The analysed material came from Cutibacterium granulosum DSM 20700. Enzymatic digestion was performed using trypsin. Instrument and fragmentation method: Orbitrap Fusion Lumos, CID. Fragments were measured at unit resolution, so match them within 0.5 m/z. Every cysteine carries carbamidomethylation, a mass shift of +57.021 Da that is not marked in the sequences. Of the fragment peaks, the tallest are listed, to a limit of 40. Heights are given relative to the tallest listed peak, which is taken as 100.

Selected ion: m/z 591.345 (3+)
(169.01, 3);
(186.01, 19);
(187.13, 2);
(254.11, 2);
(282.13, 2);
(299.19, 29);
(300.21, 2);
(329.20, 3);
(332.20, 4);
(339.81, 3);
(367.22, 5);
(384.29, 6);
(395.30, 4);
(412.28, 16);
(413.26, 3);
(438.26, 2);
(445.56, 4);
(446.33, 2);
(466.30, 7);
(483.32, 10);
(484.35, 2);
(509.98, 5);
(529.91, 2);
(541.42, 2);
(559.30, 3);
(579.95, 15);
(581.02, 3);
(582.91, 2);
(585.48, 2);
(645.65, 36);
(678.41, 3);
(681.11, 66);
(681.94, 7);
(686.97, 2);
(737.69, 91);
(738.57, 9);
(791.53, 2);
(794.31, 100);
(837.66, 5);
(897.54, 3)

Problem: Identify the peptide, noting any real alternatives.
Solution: GQLLADGVQVLHVLGPR
Confidence: 99%

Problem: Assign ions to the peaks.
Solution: b2-NH3 = 169.01 | b2 = 186.01 | b3-NH3 = 282.13 | b3 = 299.19 | y3 = 329.20 | y6(2+) = 339.81 | a4 = 384.29 | b4-NH3 = 395.30 | b4 = 412.28 | b4 13C = 413.26 | b5-NH3 = 466.30 | b5 = 483.32 | b5 13C = 484.35 | y9(2+) = 509.98 | y5 = 541.42 | y10(2+) = 559.30 | y12(2+) = 645.65 | y6 = 678.41 | y13(2+) = 681.11 | y14(2+) = 737.69 | y7 = 791.53 | y15(2+) = 794.31